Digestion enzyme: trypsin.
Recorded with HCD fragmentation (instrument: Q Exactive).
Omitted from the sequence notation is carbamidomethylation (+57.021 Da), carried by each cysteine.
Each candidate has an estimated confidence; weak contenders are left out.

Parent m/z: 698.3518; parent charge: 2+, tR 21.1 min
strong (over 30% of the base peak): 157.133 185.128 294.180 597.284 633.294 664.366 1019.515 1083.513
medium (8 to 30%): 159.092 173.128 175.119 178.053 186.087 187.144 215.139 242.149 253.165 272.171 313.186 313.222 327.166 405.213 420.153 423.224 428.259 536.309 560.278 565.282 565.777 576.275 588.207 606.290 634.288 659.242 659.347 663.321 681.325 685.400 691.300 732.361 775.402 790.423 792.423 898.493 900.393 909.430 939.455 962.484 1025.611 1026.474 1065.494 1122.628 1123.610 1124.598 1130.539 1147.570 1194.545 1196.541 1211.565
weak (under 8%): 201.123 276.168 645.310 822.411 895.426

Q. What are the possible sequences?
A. {"ALQGSM[+15.9949]QGALEFK": "99%"}

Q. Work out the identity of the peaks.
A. 157.13 = a2; 185.13 = b2; 186.09 = internal QG; 242.15 = internal LQ; 276.17 = y2-18; 294.18 = y2; 313.19 = b3; 405.21 = y3-18; 420.15 = internal QGSM[+15.9949]; 423.22 = y3; 536.31 = y4; 597.28 = y11-18^2; 606.29 = y11^2; 664.37 = y6; 775.40 = y7-17; 792.42 = y7; 939.46 = y8; 1019.52 = y10-64; 1065.49 = y10-18; 1083.51 = y10; 1147.57 = y11-64; 1194.55 = y11-17; 1211.57 = y11

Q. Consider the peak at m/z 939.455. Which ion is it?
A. Peak at m/z 939.455, assigned y8: the last 8 residues (MQGALEFK), charge 1+.

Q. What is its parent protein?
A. non-specific serine/threonine protein kinase (LOC107795352, A0A1S4A9Y9, Nicotiana tabacum), residues 666 to 678 (other genes whose proteins hold it: 3).

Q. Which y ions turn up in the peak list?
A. y2, y3, y4, y6, y7, y8, y10 and y11.